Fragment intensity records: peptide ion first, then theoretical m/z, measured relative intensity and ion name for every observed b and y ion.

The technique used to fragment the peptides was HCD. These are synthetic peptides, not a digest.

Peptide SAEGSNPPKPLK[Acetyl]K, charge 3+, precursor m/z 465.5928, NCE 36
(147.113) 19 y1
(159.076) 71 b2
(288.119) 1 b3
(317.218) 31 y2
(328.229) 1 y5^2+
(376.755) 16 y6^2+
(425.281) 92 y7^2+
(430.302) 5 y3
(482.303) 7 y8^2+
(525.819) 3 y9^2+
(527.355) 100 y4
(554.330) 18 y10^2+
(618.851) 5 y11^2+
(654.370) 1 y12^2+
(655.450) 13 y5
(752.503) 57 y6
(849.556) 96 y7
(963.599) 3 y8
(1050.631) 1 y9

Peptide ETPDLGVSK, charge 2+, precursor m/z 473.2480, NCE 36
(147.113) 26 y1
(231.098) 16 b2
(234.145) 91 y2
(333.213) 18 y3
(358.203) 97 y7^2+
(390.235) 74 y4
(503.319) 91 y5
(618.346) 100 y6
(715.398) 78 y7

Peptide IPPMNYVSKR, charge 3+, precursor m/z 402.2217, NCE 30
(175.119) 41 y1
(211.144) 13 b2
(303.214) 2 y2
(383.714) 3 y6^2+
(390.246) 54 y3
(449.234) 10 y7^2+
(489.314) 22 y4
(497.761) 100 y8^2+
(546.287) 47 y9^2+
(652.378) 17 y5
(766.421) 61 y6
(897.461) 33 y7
(994.514) 13 y8